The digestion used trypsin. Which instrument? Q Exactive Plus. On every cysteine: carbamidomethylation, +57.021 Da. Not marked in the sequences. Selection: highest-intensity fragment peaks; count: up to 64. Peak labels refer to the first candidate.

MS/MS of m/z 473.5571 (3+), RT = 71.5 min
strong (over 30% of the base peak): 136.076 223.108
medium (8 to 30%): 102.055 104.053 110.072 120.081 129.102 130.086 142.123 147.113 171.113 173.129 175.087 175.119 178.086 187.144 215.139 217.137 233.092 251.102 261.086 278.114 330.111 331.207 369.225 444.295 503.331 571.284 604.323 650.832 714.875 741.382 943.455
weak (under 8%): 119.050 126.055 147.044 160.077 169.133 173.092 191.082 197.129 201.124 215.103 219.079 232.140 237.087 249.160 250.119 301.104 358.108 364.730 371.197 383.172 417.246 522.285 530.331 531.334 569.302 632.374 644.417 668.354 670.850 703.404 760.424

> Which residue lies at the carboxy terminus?
That is arginine (R).

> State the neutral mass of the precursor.
Mass (neutral) 1417.649 Da, computed as (m/z − 1.00728) × 3.

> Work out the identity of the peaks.
136.076 [immonium Y], 604.323 [y5+], 741.382 [y6+], 175.119 [y1+], 110.072 [immonium H], 331.207 [y3+], 943.455 [y7+], 444.295 [y4+], 571.284 [y9++], 261.086 [b2-NH3+], 278.114 [b2+], 371.197 [y6++], 232.140 [y2+], 250.119 [a2+]

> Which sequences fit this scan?
YNPTW(ox)HCIVGR
Posterior probability: 85%
Not ruled out: anything else 15%

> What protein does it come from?
Dynein light chain 1, cytoplasmic (Dynll1, P63168), residues 50 to 60; number of other genes with the same peptide: 2.